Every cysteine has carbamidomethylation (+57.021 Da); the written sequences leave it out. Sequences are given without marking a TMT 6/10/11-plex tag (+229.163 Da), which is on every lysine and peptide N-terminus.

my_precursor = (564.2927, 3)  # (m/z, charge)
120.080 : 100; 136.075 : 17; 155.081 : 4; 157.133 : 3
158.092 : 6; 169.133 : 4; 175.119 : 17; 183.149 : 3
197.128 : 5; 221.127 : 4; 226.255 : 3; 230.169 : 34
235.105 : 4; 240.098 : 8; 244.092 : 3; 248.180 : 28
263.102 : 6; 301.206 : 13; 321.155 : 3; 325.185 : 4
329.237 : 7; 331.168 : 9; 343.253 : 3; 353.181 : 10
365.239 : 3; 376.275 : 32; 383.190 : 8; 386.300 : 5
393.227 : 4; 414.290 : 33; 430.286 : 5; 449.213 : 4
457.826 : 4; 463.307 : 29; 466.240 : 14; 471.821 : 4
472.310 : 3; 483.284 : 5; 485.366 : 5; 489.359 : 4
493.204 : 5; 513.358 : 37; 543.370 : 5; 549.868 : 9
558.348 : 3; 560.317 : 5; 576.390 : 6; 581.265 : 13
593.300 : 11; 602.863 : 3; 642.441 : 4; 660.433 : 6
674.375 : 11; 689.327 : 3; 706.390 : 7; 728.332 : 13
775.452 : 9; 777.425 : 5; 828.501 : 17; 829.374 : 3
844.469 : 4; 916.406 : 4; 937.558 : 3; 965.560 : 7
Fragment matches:
175.119: y1 +R
466.240: y3 +QY
581.265: y4 +D
728.332: y5 +F
829.374: y6 +T
916.406: y7 +S
301.206: b1 +A
414.290: b2 +L
513.358: b3 +V
775.452: b5 +FD
158.092: y1-17
321.155: y2-17
449.213: y3-17
844.469: b6-18
485.366: a3
235.105: int FD-28
244.092: int DQ
263.102: int FD
120.080: imm F
136.075: imm Y
230.169: intact tag
Match: ALVFDSTFDQYR
Confidence: high, 99%
Not ruled out: none found
PTMs: only the fixed ones | Formula: C75[13C]4H116N17[15N]O23 | Calculated mass: 1689.8565 Da | Mass error: -0.2 ppm | Share of listed intensity explained: 52% | Bonds covered: 9 of 11 | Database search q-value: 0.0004 | Source protein: Translation factor GUF1, mitochondrial (GUF1, Q8N442) | Protein positions: 256-267 | Precursor neutral mass: 1689.856 Da | Stretches of unproven order: F4-D5, Q10-Y11

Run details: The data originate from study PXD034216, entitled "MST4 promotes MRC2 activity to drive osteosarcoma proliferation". The biological source of the sample is Homo sapiens. Protease used: trypsin. Instrument: Orbitrap Fusion; fragmentation: HCD.